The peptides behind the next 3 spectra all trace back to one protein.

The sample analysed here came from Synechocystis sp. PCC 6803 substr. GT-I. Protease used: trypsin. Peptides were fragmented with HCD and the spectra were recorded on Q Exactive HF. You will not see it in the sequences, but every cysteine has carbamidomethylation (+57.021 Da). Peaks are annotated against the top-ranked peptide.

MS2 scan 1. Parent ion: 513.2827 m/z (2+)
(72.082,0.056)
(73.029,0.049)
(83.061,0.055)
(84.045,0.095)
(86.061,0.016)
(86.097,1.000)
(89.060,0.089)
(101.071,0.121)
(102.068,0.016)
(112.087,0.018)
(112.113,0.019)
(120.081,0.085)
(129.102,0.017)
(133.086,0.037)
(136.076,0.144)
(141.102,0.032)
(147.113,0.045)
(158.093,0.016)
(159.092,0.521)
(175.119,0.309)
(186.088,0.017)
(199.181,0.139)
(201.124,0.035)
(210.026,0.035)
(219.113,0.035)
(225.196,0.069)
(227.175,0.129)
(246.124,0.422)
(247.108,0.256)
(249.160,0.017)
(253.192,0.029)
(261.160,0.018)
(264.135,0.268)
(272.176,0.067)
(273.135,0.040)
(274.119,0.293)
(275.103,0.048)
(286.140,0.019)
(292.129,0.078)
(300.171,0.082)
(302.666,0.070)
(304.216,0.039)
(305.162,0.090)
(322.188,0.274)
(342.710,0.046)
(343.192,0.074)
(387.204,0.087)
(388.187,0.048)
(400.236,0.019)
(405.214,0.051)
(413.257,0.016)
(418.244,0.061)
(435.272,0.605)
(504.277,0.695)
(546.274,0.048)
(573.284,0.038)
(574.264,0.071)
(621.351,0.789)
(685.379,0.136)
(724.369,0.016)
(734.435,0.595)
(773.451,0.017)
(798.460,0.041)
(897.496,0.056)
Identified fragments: immonium L/I at 86.097 | y4 at 621.351 | p-H2O(2+) at 504.277 | y3 at 435.272 | y5 at 734.435 | immonium W at 159.092 | y1 at 175.119 | b2-H2O at 274.119 | y2 at 322.188 | a2 at 264.135 | immonium Y at 136.076 | a1 at 101.071 | immonium Q-NH3 at 84.045 | y2-NH3 at 305.162 | b3-H2O at 387.204 | immonium F at 120.081 | int(LW) at 300.171 | b2 at 292.129 | b4-NH3 at 574.264 | y4-NH3(2+) at 302.666 | int(LW-CO) at 272.176 | y3-NH3 at 418.244 | y6 at 897.496 | b3 at 405.214 | b3-NH3 at 388.187 | b2-NH3 at 275.103 | b4-H2O at 573.284 | immonium R-NH3 at 112.087 | int(LF) at 261.160 | y1-NH3 at 158.093 | int(LWL) at 413.257
Putative peptide: QYLWLFR (0.99)

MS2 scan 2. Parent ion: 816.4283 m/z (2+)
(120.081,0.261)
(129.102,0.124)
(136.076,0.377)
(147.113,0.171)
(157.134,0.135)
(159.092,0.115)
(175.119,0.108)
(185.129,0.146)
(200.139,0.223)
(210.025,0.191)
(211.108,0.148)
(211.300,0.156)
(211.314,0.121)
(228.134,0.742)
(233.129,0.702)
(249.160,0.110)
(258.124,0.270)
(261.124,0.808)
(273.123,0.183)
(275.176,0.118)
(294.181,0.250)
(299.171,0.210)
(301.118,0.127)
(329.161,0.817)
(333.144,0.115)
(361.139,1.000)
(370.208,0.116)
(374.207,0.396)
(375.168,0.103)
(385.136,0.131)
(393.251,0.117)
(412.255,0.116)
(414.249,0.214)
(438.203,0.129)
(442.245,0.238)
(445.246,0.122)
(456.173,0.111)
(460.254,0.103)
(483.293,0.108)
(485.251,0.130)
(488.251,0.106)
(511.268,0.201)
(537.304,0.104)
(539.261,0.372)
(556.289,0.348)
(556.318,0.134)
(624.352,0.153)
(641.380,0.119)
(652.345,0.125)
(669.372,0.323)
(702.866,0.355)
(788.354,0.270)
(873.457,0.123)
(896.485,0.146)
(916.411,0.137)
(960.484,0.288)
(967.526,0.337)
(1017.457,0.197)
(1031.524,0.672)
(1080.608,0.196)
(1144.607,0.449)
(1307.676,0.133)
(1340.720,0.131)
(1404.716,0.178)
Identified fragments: b2 at 228.134 | y9 at 1031.524 | y10 at 1144.607 | int(PYI) at 374.207 | immonium Y at 136.076 | y12(2+) at 702.866 | y9-CH4SO at 967.526 | y8 at 960.484 | immonium F at 120.081 | y2 at 294.181 | a2 at 200.139 | y10-CH4SO at 1080.608 | y12 at 1404.716 | y1 at 147.113 | b2-NH3 at 211.108 | y8-CH4SO at 896.485 | y4 at 556.318 | y11 at 1307.676 | y12-CH4SO at 1340.720 | y1-H2O at 129.102 | y7 at 873.457 | int(PYIA) at 445.246 | y3 at 393.251 | b4 at 488.251 | int(NPY) at 375.168 | a4 at 460.254
Putative peptide: LNPYIASM[Oxidation]GIYVFK (0.99)

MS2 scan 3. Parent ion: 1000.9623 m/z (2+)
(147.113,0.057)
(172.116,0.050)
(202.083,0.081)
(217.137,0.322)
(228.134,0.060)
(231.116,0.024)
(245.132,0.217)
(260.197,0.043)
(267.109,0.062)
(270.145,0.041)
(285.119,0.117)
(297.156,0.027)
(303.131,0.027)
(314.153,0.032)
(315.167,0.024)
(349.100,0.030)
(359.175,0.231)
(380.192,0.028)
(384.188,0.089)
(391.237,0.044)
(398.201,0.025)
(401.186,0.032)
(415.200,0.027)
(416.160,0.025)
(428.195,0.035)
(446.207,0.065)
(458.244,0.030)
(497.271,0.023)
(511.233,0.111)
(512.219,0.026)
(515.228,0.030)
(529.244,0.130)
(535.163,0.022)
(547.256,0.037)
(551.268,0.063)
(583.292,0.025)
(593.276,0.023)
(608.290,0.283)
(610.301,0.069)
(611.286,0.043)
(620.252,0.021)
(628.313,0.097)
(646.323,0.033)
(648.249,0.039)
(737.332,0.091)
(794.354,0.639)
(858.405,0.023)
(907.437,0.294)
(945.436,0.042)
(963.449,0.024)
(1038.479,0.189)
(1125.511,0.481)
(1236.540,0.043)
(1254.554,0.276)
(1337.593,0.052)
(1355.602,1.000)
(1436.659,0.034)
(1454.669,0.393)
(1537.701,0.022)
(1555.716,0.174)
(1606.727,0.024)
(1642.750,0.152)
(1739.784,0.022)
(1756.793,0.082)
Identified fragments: y12 at 1355.602 | y7 at 794.354 | y10 at 1125.511 | y13 at 1454.669 | a2 at 217.137 | y8 at 907.437 | y5 at 608.290 | y11 at 1254.554 | b3 at 359.175 | b2 at 245.132 | y9 at 1038.479 | y14 at 1555.716 | y15 at 1642.750 | b5-H2O at 529.244 | int(NST-H2O) at 285.119 | y9-NH3(2+) at 511.233 | b6-H2O at 628.313 | y6 at 737.332 | y16 at 1756.793 | int(NS) at 202.083 | b4 at 446.207 | y4 at 551.268 | int(LN) at 228.134 | y1 at 147.113 | y12-H2O at 1337.593 | y3 at 391.237 | y2 at 260.197 | y11-H2O at 1236.540 | b9-H2O at 945.436 | b5 at 547.256 | b4-H2O at 428.195 | y13-H2O at 1436.659 | b6 at 646.323 | int(GCM) at 349.100 | int(LNS-H2O) at 297.156 | int(NST) at 303.131 | int(LNS) at 315.167 | b9 at 963.449 | b8-H2O at 858.405 | y14-H2O at 1537.701
Putative peptide: MLNSTVTESMIGEGCMIK (0.99)

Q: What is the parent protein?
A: Glucose-1-phosphate adenylyltransferase (glgC, P52415).

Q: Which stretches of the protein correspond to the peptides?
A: QYLWLFR (116-122), LNPYIASMGIYVFK (213-226), MLNSTVTESMIGEGCMIK (311-328).

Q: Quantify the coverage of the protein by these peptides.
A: They account for 39 of the protein's 439 residues (9%).